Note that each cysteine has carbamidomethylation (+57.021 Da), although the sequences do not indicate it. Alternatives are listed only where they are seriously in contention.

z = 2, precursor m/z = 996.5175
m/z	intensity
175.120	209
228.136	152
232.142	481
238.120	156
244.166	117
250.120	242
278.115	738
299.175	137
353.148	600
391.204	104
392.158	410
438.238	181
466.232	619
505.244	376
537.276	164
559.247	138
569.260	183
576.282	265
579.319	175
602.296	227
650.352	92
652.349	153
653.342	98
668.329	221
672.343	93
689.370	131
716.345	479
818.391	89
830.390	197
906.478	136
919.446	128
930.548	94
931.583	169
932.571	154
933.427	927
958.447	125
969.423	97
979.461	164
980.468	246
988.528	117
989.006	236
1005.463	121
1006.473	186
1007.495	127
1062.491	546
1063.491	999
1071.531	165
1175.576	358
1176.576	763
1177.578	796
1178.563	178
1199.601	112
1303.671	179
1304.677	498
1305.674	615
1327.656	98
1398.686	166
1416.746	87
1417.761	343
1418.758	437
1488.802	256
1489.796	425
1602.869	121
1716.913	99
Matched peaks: y1 +R at 175.120; y5 at 602.296; y6 +N at 716.345; y9 +STT at 1005.463; y10 +G at 1062.491; y11 +L at 1175.576; y12 +K at 1303.671; y13 +L at 1416.746; b2 +NY at 278.115; b3 +N at 392.158; b4 +L at 505.244; b5 +A at 576.282; b6 +L at 689.370; b8 +KL at 930.548; b6-NH3 at 672.343; b11-H2O++ at 579.319; a2 at 250.120; internal NLA at 299.175; internal YNL at 391.204
Proposed sequence: NYNLALKLGSTTNPSNER, probability 99%
PTMs: none
Chemical formula: C84H138N26O30
Precursor error: +6.6 ppm
Share of listed intensity explained: 28%
Cleavages seen: 11 of 17
Precursor neutral mass: 1991.020 Da
Order not shown by the fragments: N1-Y2, S10-T12, P14-E17

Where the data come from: The material is from Bombyx mori. Experimental condition: material: whole animal; time: egg, freshly laid (white); stage: egg. The digestion used trypsin. Fragment spectra were generated by HCD and measured on Orbitrap Exploris 480.